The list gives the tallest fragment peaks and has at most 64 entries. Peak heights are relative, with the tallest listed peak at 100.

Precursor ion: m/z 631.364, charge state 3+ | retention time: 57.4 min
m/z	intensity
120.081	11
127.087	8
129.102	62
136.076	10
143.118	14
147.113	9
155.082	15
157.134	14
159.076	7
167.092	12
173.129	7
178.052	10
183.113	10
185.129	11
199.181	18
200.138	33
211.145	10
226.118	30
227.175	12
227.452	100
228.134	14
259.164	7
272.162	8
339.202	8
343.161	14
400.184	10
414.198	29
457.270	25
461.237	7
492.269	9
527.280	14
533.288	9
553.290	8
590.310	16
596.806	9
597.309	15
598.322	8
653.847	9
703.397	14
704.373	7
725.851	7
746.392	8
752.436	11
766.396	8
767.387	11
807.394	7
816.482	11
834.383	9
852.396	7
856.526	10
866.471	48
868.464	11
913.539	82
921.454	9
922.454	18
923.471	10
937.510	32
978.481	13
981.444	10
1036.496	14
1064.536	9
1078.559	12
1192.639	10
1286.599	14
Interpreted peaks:
129.102: y1-18
147.113: y1
228.134: internal GGL
343.161: internal AD[Carbamidomethyl]V
457.270: y8^2+
590.310: y5
703.397: y6
752.436: b8
816.482: y7
866.471: b9
913.539: y8
Hits:
1. KEGGLGPLNIPLLAD[Carbamidomethyl]VTK (long shot, 35%)

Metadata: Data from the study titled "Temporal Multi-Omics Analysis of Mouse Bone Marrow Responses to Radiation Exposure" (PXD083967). organism=Mus musculus. Bone marrow lysed by sonication in urea/Tris/Rapigest, trypsin digested; LC-MS/MS on Vanquish Neo UHPLC with Orbitrap Exploris 240. Digestion of the proteins employed trypsin.